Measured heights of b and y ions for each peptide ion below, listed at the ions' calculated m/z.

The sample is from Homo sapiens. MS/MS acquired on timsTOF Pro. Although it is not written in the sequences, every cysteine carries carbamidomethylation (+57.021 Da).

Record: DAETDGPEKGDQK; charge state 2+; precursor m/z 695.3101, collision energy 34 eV
• 417.162;526 b4
• 589.210;1000 b6
• 858.432;535 y8
• 943.400;646 b9
• 973.458;922 y9
• 1074.506;250 y10

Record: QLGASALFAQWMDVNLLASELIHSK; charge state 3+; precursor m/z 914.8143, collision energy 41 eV
• 299.171;566 b3
• 370.208;379 b4
• 371.204;412 y3
• 457.241;269 b5
• 484.288;615 y4
• 528.278;132 b6
• 726.414;417 y6
• 785.419;615 y14 2+
• 788.430;527 b8
• 813.446;1000 y7
• 859.467;406 b9
• 884.484;621 y8
• 978.006;698 y17 2+
• 987.526;368 b10
• 997.568;176 y9
• 1051.541;610 y18 2+
• 1110.652;352 y10
• 1173.605;220 b11
• 1187.117;494 y21 2+
• 1438.790;181 y13

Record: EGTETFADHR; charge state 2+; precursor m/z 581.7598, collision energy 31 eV
• 288.119;124 b3
• 312.178;305 y2
• 417.162;98 b4
• 427.205;263 y3
• 498.242;424 y4
• 518.209;61 b5
• 645.310;68 y5
• 746.358;1000 y6
• 851.342;96 b8
• 875.401;369 y7
• 976.448;81 y8
• 988.401;64 b9
• 1033.470;159 y9

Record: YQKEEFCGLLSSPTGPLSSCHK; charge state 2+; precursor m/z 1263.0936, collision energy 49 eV
• 549.267;305 b4
• 885.425;326 y8
• 1083.525;505 y10
• 1257.589;368 y12
• 1268.598;1000 b10
• 1370.673;389 y13
• 1540.779;610 y15

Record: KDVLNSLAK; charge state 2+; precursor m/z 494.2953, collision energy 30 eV
• 218.150;562 y2
• 244.129;462 b2
• 331.234;888 y3
• 343.198;531 b3
• 418.266;538 y4
• 456.282;619 b4
• 532.309;1000 y5
• 645.393;550 y6
• 657.357;369 b6
• 744.461;425 y7
• 770.441;500 b7
• 841.478;344 b8
• 859.488;869 y8

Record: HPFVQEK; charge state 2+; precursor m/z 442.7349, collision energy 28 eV
• 276.155;500 y2
• 382.187;135 b3
• 404.214;894 y3
• 481.256;830 b4
• 503.282;365 y4
• 609.314;453 b5
• 650.351;1000 y5
• 747.404;471 y6